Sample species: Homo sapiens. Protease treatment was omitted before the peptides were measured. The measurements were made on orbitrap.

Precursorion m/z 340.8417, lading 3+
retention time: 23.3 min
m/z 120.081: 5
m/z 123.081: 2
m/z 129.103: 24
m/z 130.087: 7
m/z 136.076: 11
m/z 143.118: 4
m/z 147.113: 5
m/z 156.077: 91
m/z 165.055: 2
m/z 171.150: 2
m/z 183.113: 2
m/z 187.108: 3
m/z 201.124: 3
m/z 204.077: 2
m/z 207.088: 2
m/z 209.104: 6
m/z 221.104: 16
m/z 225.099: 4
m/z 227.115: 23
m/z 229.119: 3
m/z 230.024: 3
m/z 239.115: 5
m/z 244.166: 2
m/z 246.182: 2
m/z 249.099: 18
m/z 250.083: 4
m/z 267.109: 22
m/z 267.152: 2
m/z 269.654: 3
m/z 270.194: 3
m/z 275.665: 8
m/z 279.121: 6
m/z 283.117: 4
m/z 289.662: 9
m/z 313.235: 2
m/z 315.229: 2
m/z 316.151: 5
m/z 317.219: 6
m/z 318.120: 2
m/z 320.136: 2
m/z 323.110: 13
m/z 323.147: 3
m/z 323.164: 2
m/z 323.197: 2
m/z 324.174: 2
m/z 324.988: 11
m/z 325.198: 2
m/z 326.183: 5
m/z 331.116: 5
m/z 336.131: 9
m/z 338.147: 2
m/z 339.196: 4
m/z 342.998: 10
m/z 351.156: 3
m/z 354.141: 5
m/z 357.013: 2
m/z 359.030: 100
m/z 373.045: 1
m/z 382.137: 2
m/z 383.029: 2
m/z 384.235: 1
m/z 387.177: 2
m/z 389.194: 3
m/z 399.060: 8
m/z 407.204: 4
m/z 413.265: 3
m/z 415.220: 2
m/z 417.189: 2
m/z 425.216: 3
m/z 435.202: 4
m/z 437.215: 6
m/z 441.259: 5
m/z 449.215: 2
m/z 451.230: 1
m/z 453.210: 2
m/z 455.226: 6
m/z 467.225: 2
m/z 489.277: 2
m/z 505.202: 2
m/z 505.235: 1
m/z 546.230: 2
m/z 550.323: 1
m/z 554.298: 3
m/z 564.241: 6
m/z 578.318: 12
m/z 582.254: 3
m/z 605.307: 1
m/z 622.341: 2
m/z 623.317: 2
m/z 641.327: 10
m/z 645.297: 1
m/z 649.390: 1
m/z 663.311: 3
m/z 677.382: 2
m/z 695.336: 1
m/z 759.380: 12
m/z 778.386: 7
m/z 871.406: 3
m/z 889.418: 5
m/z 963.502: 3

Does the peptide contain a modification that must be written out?
Negative.

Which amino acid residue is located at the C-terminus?
H (histidine).

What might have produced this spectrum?
IEHSVEVAH - 99%

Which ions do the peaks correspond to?
156.077	y1
227.115	y2
326.183	y3
455.226	y4
554.298	y5
641.327	y6
778.386	y7
467.225	b4
695.336	b6
209.104	y2-H2O
437.215	y4-H2O
623.317	y6-H2O
889.418	y8-H2O
449.215	b4-H2O
316.151	internal-SVE
336.131	internal-EHS-H2O
354.141	internal-EHS
415.220	internal-SVEV
453.210	internal-EHSV
Likely interfering peptide: RLNGHVVVK (3+), giving y1 147.113, y2 246.182, b2 270.194, b3 384.235, b4 441.259, b5 578.318, b6 677.382